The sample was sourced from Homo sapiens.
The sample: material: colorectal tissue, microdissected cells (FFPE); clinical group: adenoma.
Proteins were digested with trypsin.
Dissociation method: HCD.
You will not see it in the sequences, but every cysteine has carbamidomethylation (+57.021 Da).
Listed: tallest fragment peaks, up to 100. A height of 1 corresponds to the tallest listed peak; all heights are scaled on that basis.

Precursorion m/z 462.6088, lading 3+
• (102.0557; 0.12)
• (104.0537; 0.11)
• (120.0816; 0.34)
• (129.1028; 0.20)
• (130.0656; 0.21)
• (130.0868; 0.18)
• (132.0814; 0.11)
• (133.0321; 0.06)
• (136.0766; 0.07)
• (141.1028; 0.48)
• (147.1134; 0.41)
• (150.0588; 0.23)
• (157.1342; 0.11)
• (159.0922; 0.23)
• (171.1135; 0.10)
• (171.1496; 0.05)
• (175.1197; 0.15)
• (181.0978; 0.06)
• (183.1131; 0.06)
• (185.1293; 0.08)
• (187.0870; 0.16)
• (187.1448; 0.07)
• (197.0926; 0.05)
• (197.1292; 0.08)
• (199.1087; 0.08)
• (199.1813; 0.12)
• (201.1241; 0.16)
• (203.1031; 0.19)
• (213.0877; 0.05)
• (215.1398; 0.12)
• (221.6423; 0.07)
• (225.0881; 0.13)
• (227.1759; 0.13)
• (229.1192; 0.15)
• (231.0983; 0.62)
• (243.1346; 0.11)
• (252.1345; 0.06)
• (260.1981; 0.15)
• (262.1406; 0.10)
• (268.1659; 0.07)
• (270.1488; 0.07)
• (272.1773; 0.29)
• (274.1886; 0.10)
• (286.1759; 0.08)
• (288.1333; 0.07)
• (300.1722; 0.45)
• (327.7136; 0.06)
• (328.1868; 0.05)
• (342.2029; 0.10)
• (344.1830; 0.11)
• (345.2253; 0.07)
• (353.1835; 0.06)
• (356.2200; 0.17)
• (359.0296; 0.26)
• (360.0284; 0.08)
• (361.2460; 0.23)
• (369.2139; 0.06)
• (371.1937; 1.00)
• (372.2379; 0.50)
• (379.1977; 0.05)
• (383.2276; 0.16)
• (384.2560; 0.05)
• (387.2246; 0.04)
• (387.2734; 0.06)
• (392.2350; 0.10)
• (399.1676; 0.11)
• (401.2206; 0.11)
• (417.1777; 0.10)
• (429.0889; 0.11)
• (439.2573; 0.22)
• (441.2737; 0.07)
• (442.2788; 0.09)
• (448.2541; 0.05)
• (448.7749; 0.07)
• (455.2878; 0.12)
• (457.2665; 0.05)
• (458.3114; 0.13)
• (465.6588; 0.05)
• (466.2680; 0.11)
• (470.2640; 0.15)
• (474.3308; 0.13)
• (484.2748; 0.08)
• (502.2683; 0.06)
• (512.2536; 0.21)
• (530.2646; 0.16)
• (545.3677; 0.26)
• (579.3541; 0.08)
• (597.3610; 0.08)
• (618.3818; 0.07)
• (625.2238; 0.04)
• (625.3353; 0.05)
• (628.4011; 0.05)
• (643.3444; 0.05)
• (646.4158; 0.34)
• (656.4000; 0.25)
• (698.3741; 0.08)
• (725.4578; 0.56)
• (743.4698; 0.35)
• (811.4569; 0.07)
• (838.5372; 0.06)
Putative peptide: LWTEIPTAITIK
ID confidence: 99%
Molecular formula: C66H108N14O18; Monoisotopic mass: 1384.7966 Da; Matched intensity: 40%; Bond coverage: 10 of 11; Observed mass: 1384.805 Da
Peak identities:
| m/z | ion |
|---|---|
| 102.06 | Imm-E |
| 129.10 | y1-H2O |
| 130.09 | y1-NH3 |
| 147.11 | y1 |
| 159.09 | Imm-W |
| 260.20 | y2 |
| 268.17 | int. TAI-H2O |
| 272.18 | a2 |
| 286.18 | int. TAI |
| 300.17 | b2 |
| 344.18 | int. TEI |
| 361.25 | y3 |
| 372.24 | y7²⁺ |
| 383.23 | int. IPTA |
| 387.22 | int. TAIT |
| 399.17 | int. WTE-H2O |
| 401.22 | b3 |
| 417.18 | int. WTE |
| 474.33 | y4 |
| 484.27 | int. PTAIT |
| 502.27 | a4 |
| 512.25 | b4-H2O |
| 530.26 | b4 |
| 545.37 | y5 |
| 597.36 | int. PTAITI |
| 625.34 | b5-H2O |
| 628.40 | y6-H2O |
| 643.34 | b5 |
| 646.42 | y6 |
| 725.46 | y7-H2O |
| 743.47 | y7 |
| 838.54 | y8-H2O |